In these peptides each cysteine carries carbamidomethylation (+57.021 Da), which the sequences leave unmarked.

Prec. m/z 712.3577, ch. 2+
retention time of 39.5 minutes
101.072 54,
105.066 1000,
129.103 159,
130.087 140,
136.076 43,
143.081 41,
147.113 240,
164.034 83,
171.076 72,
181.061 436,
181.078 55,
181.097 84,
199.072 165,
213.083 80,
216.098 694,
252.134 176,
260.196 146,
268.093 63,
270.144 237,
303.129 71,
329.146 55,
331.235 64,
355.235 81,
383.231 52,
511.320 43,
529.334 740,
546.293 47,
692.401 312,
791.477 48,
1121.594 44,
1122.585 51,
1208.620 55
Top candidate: SQSTNDVYPTAIK (confidence 99%)
Modified residues: none
Chemical formula: C61H98N16O23
Mass error: +1.2 ppm
Share of listed intensity explained: 63%
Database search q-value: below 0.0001
Protein: Aspartate ammonia-lyase (aspA, A0A147EXX7)
Location: 144-156
Observed mass: 1422.701 Da
Fragment annotation:
- 101.072: imm Q
- 129.103: y1-H2O
- 130.087: y1-NH3
- 136.076: imm Y
- 147.113: y1
- 199.072: b2-NH3
- 216.098: b2
- 252.134: internal PTA-H2O
- 260.196: y2
- 270.144: internal PTA
- 303.129: b3
- 329.146: internal NDV
- 331.235: y3
- 383.231: internal PTAI
- 511.320: y5-H2O
- 529.334: y5
- 692.401: y6
- 791.477: y7
- 1121.594: y10
- 1208.620: y11

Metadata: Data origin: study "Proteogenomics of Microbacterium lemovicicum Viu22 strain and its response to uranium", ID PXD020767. Taxonomy: Microbacterium sp. LEw-1055. Recorded for this sample: strain: Viu22. Peptides were generated by digestion with trypsin. Instrument | Q Exactive HF.